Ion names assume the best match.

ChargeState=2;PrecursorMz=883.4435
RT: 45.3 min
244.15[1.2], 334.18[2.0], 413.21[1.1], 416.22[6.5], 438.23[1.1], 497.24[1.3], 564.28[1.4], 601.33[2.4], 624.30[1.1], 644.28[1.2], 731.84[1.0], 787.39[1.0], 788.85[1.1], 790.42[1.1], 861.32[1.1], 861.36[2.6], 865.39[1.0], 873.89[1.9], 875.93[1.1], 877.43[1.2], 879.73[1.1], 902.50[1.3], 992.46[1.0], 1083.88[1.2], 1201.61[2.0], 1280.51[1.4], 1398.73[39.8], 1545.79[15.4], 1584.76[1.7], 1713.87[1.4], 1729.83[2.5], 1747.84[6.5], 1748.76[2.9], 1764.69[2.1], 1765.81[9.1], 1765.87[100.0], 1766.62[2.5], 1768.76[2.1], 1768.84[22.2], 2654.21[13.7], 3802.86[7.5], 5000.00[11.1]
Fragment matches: {"y4": 416.22, "y6 +GK": 601.33, "y9 +LTS": 902.50, "y14": 1398.73, "y15 +F": 1545.79, "precursor": 1765.87, "PVGNE internal": 497.24}
Likeliest peptide: GYFPVGNELTSGKPDGK
How sure: 90%
PTMs: none; Molecular formula: C79H120N20O26; Theoretical neutral mass: 1764.8683 Da; Matched intensity: 59%; Cleavages seen: 5 of 16; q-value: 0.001; Neutral mass: 1764.872 Da

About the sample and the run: Sample species: Adineta vaga. The sample: material: whole animal soluble protein extract. Proteins were cut into peptides with trypsin. Instrument of acquisition: timsTOF Pro.